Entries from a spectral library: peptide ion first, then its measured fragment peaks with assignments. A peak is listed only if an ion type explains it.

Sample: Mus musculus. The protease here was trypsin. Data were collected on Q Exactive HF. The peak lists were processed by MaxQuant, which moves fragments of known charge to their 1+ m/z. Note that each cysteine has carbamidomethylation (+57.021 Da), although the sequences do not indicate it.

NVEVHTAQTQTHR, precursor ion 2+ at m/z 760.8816
110.0710 → 42 (Imm-H)
175.1184 → 26 (y1)
186.1234 → 51 (a2)
197.0916 → 8 (b2-NH3)
201.1232 → 4 (int. VE-CO)
209.1389 → 4 (int. VH-CO)
214.1178 → 68 (b2)
221.1044 → 4 (int. HT-H2O)
229.1167 → 5 (int. VE)
237.1343 → 13 (int. VH)
239.1136 → 12 (int. HT)
312.1767 → 9 (y2)
325.1467 → 4 (b3-H2O)
326.1348 → 8 (b3-NH3)
338.1795 → 5 (int. VHT)
343.1602 → 62 (b3)
348.1668 → 4 (int. EVH-H2O)
366.1766 → 7 (int. EVH)
413.2245 → 11 (y3)
442.2267 → 8 (b4)
541.2802 → 6 (y4)
551.2885 → 6 (a5)
579.2886 → 15 (b5)
580.7927 → 9 (y10-H2O^2)
642.3264 → 19 (y5)
654.3179 → 4 (y11^2)
662.3231 → 4 (b6-H2O)
680.3276 → 6 (b6)
733.3545 → 3 (b7-H2O)
753.3603 → 3 (y6-NH3)
770.3845 → 19 (y6)
824.3981 → 4 (y7-NH3)
841.4248 → 62 (y7)
924.4738 → 4 (y8-H2O)
925.4448 → 5 (y8-NH3)
942.4719 → 85 (y8)
1061.5197 → 39 (y9-H2O)
1079.5312 → 100 (y9)
1178.5935 → 21 (y10)
1307.6511 → 11 (y11)
Confidence: 99%